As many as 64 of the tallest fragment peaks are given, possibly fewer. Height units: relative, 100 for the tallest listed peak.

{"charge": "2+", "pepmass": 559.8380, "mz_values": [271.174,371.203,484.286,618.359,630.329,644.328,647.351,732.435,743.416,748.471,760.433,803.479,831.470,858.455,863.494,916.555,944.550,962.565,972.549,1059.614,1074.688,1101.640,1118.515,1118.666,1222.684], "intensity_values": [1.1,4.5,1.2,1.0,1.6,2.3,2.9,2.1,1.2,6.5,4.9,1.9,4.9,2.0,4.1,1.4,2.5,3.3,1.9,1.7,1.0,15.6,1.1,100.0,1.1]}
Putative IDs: {"RVDLYLALR": "almost certain"}
Modifications: none; Chemical formula: C51H87N15O13; Calculated monoisotopic mass: 1117.6608 Da; Mass error: +0.6 ppm; Intensity explained: 84%; Protein: Superkiller complex protein 3 (Skic3, F8VPK0); Protein positions: 1295-1303; Neutral mass: 1117.661 Da
Fragment assignments:
271.174: y2-NH3+
371.203: b3+
484.286: b4+
618.359: y5-NH3+
630.329: b5-NH3+
647.351: b5+
732.435: a6+
748.471: y6+
760.433: b6+
803.479: a7+
831.470: b7+
863.494: y7+
916.555: a8+
944.550: b8+
962.565: y8+
1118.666: parent+

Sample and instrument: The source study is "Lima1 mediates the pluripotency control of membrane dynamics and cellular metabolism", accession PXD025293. Organism(s): Mus musculus. Conditions of this sample: treatment: proximity-dependent biotinylation of Lima1 interactors; extract: anti-biotin antibody enrichment of biotinylated peptides. Digested with trypsin. Run on timsTOF Pro. Fragments with a clear isotope pattern were recalculated as singly charged ions.